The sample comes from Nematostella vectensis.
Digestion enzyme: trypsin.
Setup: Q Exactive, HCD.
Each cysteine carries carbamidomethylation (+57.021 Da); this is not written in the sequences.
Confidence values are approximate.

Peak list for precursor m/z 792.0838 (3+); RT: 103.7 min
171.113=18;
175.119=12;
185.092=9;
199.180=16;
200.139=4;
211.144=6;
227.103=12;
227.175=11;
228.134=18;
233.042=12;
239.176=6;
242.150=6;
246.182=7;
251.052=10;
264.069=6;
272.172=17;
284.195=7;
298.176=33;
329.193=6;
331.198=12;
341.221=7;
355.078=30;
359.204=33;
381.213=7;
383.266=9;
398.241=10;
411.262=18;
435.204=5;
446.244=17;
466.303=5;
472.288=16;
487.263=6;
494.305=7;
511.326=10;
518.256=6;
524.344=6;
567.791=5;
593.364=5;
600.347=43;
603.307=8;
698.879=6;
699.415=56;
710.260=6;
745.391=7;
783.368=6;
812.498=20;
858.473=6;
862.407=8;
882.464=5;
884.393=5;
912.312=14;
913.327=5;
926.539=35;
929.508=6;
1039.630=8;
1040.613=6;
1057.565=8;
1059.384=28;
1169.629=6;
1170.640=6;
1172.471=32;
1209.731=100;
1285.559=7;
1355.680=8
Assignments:
y2 +VK: 246.182
y10: 1169.629
b9 2+: 518.256
b10 2+ +V: 567.791
b11 2+ +A: 603.307
y19-NH3 2+: 1057.565
b2-NH3: 227.103
y10 13C: 1170.640
Interpretation: KDCPHIQGVVAMIQSLHVDVK
Confidence: uncertain